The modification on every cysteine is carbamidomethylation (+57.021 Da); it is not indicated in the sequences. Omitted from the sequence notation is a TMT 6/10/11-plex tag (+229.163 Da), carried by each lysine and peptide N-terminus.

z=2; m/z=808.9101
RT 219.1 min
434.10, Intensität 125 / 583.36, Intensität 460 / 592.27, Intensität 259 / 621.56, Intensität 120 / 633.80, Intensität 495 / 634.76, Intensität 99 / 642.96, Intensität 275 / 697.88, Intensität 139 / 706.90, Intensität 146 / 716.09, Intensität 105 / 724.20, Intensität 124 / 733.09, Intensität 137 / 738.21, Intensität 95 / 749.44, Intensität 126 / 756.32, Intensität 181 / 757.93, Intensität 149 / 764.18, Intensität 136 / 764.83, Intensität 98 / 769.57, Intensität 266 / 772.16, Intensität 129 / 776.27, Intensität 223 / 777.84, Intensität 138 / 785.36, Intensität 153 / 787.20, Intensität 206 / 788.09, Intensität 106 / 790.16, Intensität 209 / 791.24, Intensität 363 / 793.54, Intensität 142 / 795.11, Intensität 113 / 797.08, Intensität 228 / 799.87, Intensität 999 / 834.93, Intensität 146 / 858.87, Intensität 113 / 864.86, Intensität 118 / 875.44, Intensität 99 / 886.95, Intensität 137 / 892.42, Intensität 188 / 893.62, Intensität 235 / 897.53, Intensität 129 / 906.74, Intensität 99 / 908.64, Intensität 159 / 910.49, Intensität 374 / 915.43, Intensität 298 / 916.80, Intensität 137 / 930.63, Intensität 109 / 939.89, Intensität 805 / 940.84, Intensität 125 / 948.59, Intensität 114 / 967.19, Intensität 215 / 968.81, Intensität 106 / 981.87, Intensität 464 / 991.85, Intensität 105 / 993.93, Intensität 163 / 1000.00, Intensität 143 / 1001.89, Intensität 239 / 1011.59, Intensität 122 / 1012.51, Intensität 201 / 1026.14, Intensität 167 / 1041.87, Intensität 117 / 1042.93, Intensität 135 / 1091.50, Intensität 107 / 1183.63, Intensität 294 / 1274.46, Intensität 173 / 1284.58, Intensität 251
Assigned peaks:
m/z 434.10: y3 +TQW
m/z 1274.46: y11
m/z 724.20: b4
m/z 1011.59: b7 +GTE
m/z 1183.63: b9 +TA
m/z 1284.58: b10 +T
m/z 799.87: p-H2O++
Rank 1: IYFAGTETATQW - about even
Neutral mass: 1615.806 Da

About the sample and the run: The sample under study is from Rattus norvegicus. Experimental condition: strain: Han Wistar (RjHan:WI); time: 12 weeks on diet; diet: CDAA and CSAA animals mixed in one TMT plex. Digestion: trypsin. Acquired on Orbitrap Fusion Lumos with CID. Fragment tolerance: 0.5 m/z.